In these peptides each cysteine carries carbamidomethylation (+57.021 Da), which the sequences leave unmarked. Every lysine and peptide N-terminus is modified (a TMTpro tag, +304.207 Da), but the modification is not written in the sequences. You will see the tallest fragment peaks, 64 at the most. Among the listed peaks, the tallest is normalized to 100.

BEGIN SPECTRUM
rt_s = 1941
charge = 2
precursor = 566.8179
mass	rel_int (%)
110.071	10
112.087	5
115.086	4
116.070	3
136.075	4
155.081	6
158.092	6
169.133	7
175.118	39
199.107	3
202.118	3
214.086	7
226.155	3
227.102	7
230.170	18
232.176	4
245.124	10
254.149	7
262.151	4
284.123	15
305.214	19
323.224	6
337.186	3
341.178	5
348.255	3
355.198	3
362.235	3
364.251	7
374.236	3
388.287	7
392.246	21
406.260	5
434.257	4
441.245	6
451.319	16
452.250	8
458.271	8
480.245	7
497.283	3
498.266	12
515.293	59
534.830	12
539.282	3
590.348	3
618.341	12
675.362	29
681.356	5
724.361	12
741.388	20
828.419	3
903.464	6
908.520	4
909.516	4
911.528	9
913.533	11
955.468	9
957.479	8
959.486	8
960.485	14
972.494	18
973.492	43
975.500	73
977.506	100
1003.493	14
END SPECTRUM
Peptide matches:
#1 SPEGPVSR 0.98
Theoretical neutral mass: 1131.6209 Da; Mass error: +0.3 ppm; Backbone bonds with an ion: 5 of 7; Protein match: Ubiquitin carboxyl-terminal hydrolase 36 (Usp36, B1AQJ2); Position in protein: 429-436; Protein's organism: Mus musculus; Residues the ladder does not order: P2-E3, P5-V6
Peak labels:
mz,ion
112.087,Imm-R-NH3
158.092,y1-NH3
175.118,y1
245.124,y2-NH3
254.149,internal GPV
262.151,y2
284.123,internal PEG
305.214,intact tag
364.251,a1
392.246,b1
441.245,y4-NH3
458.271,y4
480.245,internal PEGPV
497.283,y5-H2O
498.266,y5-NH3
515.293,y5
590.348,a3
618.341,b3
675.362,b4
724.361,y7-NH3
741.388,y7

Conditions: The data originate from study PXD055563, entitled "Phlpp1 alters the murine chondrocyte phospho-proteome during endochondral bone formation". In terms of species, the sample is from Mus musculus. Sample conditions: material: chondrocytes; extract: total protein (unenriched); fraction: 04. Cleavage enzyme: trypsin. The mass spectrometer was Orbitrap Fusion Lumos.